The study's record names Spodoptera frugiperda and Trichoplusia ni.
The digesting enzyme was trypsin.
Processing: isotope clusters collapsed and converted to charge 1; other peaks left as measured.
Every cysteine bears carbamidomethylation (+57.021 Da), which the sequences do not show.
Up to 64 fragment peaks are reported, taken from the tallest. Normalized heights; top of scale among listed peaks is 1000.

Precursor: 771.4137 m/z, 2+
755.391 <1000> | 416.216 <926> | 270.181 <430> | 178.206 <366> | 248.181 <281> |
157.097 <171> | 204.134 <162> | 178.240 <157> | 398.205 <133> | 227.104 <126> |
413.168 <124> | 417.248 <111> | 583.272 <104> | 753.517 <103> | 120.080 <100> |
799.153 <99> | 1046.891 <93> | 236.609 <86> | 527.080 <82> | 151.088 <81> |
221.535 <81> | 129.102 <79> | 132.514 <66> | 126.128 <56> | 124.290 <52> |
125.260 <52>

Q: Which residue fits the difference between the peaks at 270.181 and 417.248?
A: The difference is 147.067, which corresponds to phenylalanine (F), residue mass 147.068.

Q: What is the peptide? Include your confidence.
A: [Carbamyl]-LLFEQIPEIPDGK [0.90]

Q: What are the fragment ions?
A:
| m/z | ion |
|---|---|
| 204.13 | y2 |
| 416.22 | y4 |
| 755.39 | y7 |
| 157.10 | b1 |
| 270.18 | b2 |
| 417.25 | b3 |
| 398.21 | y4-H2O |
| 129.10 | a1 |
| 227.10 | int PE |
| 120.08 | imm(F) |

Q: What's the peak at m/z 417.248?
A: Ion b3 is the peak at m/z 417.248: the first 3 residues (LLF), charge 1+.

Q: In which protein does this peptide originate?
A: Mediator of DNA damage checkpoint protein 1 (LOC118266838, A0A9R0E560, Spodoptera frugiperda), residues 862 to 874; the same sequence is also encoded elsewhere (other genes: 2).